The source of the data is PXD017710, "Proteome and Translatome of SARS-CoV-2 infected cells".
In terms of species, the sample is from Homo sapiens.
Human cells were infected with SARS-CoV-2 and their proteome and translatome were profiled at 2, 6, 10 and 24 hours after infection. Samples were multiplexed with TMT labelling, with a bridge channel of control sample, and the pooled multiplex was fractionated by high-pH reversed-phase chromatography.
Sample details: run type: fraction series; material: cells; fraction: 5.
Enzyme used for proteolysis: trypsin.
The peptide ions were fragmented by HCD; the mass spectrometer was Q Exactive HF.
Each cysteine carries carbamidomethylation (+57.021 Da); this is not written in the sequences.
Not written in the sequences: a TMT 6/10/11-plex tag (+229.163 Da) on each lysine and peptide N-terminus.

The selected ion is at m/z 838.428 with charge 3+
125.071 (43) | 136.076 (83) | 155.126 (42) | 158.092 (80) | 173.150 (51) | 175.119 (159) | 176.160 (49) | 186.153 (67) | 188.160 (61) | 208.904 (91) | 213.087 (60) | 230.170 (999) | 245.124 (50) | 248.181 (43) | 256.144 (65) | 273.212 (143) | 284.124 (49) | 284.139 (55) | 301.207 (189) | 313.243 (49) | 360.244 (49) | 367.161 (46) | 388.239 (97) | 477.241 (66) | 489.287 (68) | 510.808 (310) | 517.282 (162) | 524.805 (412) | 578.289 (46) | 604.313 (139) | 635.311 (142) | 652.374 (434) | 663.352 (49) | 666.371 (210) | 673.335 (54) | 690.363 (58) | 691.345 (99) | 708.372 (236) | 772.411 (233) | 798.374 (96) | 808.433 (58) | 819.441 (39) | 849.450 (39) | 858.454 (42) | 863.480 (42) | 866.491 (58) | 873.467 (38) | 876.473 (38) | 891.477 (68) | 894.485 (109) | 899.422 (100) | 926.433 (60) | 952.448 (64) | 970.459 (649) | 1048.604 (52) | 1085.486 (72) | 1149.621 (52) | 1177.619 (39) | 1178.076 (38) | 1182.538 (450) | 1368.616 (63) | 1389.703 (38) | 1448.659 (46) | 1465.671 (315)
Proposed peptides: {"ASESSKPWPDATYGTGSASR": "99%"}
Modified residues: only the fixed ones; Elemental formula: C103[13C]8H171N27[15N]2O37; Monoisotopic mass: 2512.2600 Da; Explained intensity: 71%; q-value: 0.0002; Source protein: Thyroid hormone receptor-associated protein 3 (THRAP3, Q9Y2W1); Location: 216-235; Taxon: Homo sapiens; Measured neutral mass: 2512.262 Da
Identified fragments: 175.119 -> y(1); 477.241 -> y(5); 578.289 -> y(6); 635.311 -> y(7); 798.374 -> y(8); 899.422 -> y(9); 970.459 -> y(10); 1085.486 -> y(11); 1182.538 -> y(12); 1368.616 -> y(13); 1465.671 -> y(14); 301.207 -> b(1); 388.239 -> b(2); 517.282 -> b(3); 604.313 -> b(4); 691.345 -> b(5); 1048.604 -> b(6); 524.805 -> b(6)++; 666.371 -> b(8)++; 772.411 -> b(10)++; 858.454 -> b(12)++; 158.092 -> y(1)-NH3; 245.124 -> y(2)-NH3; 952.448 -> y(10)-H2O; 673.335 -> b(5)-H2O; 849.450 -> b(12)-H2O++; 273.212 -> a(1); 360.244 -> a(2); 489.287 -> a(3); 663.352 -> a(5); 213.087 -> int PD; 256.144 -> int PW-CO; 284.124 -> int PDA; 284.139 -> int PW; 136.076 -> Y immonium; 230.170 -> tag ion